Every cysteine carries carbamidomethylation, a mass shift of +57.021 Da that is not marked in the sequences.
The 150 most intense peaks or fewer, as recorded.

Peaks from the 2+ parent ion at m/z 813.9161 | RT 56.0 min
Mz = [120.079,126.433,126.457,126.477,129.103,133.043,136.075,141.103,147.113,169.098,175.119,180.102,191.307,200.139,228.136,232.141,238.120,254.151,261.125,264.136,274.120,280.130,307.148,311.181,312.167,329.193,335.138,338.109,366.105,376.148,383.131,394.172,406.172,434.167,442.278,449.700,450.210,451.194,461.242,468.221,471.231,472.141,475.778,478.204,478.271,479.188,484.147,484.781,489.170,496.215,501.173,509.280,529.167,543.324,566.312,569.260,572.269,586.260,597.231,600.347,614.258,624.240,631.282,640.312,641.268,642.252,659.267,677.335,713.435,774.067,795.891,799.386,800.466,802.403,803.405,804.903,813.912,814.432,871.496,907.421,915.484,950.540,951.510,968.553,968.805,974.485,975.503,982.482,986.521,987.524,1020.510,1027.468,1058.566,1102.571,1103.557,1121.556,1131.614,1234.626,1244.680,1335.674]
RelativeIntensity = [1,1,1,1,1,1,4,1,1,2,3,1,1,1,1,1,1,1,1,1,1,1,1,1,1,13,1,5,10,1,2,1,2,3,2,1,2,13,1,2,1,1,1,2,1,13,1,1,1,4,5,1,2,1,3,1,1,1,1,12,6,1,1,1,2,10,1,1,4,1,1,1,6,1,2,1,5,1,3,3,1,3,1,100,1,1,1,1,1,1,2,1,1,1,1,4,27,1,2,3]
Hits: {"D(-18.01)GNGGLYPASIGTLPGR": "85%"}
Chemical formula: C71H111N21O23 | Calculated mass: 1625.8162 Da | Precursor error: +0.9 ppm | Intensity explained: 72% | Cleavages seen: 12 of 16 | From protein: RCC1-like domain-containing protein (SMACR_00722, A0A8S9A1E7) | Location: 406-422
Identified fragments:
136.075	imm(Y)
141.103	internal PA-CO
169.098	internal PA
175.119	y1
228.136	internal GGL
232.141	y2
261.125	internal YP
311.181	y3-H2O
312.167	y3-NH3
329.193	y3
366.105	b5-NH3
383.131	b5
442.278	y4
468.221	a6
475.778	y10-H2O++
478.204	b6-H2O
479.188	b6-NH3
484.781	y10++
496.215	b6
543.324	y5
566.312	y11++
600.347	y6
641.268	b7-H2O
642.252	b7-NH3
713.435	y7
800.466	y8
804.903	parent-H2O++
813.912	parent++
871.496	y9
950.540	y10-H2O
968.553	y10
1131.614	y11

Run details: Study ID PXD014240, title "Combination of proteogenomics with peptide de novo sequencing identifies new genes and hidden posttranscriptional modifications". Organism of origin: Sordaria macrospora. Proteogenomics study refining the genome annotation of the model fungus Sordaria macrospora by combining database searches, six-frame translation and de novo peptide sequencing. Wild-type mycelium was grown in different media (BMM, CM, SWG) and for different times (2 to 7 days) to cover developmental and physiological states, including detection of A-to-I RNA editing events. Protease: trypsin.